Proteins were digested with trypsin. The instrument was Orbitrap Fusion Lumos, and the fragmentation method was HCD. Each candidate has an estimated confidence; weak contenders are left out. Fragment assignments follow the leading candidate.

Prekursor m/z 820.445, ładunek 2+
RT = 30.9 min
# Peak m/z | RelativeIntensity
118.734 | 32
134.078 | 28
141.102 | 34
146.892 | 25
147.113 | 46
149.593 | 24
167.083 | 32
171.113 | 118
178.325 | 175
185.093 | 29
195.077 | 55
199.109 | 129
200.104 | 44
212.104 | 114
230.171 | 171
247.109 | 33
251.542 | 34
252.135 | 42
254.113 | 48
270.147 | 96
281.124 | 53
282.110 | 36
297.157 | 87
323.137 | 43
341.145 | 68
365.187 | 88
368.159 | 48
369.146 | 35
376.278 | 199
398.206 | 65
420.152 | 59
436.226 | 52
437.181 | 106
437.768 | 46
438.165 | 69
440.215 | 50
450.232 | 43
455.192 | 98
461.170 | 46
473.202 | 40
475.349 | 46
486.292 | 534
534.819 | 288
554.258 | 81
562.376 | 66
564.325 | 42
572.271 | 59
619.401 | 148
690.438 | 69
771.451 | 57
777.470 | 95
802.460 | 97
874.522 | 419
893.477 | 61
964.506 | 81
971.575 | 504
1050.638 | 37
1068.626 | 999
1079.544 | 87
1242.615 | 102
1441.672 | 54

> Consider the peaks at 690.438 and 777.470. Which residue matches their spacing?
For a gap of 87.032, the match is serine (S), with residue mass 87.032.

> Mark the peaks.
376.278 [y1]; 475.349 [y2]; 562.376 [y3]; 619.401 [y4]; 690.438 [y5]; 777.470 [y6]; 874.522 [y7]; 437.768 [y7^2+]; 971.575 [y8]; 486.292 [y8^2+]; 1068.626 [y9]; 534.819 [y9^2+]; 212.104 [b2]; 473.202 [b5]; 572.271 [b6]; 195.077 [b2-NH3]; 281.124 [b3-H2O]; 282.110 [b3-NH3]; 368.159 [b4-H2O]; 369.146 [b4-NH3]; 455.192 [b5-H2O]; 554.258 [b6-H2O]; 167.083 [int PS-H2O]; 185.093 [int PS]; 230.171 [intact tag]

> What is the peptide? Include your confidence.
NPSSSVPPPSAGSVK(tmt)
Certainty: 99%

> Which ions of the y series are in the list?
y1, y2, y3, y4, y5, y6, y7, y8 and y9.